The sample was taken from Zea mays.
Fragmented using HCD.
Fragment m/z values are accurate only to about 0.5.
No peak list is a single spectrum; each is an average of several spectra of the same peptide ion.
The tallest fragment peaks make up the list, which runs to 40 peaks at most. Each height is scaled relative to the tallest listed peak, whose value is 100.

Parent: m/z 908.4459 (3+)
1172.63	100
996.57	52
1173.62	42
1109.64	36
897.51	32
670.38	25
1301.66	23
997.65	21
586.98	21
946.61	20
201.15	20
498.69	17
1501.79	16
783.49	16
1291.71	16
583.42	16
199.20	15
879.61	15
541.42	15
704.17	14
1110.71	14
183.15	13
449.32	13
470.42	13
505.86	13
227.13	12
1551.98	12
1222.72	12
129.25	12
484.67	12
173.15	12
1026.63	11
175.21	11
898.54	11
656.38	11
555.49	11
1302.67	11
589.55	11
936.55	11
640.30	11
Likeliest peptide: GPDRDDGIAVLISLEPEYLSC(+57.02)FEK (confidence 0.99)
Mods: carbamidomethylation on C21
Monoisotopic mass: 2722.3160 Da
Matched intensity: 75%
Interpreted peaks: 129.25 -> y1-H2O, 449.32 -> b9^2, 498.69 -> b10^2, 541.42 -> b5, 555.49 -> b11^2, 583.42 -> y4, 586.98 -> y9^2, 656.38 -> b6, 670.38 -> y5, 783.49 -> y6, 897.51 -> b9, 898.54 -> b9 M+1, 946.61 -> y7, 996.57 -> b10, 997.65 -> b10 M+1, 1109.64 -> b11, 1110.71 -> b11 M+1, 1172.63 -> y9, 1173.62 -> y9 M+1, 1222.72 -> b12, 1291.71 -> b13-H2O, 1301.66 -> y10, 1302.67 -> y10 M+1, 1501.79 -> y12, 1551.98 -> b15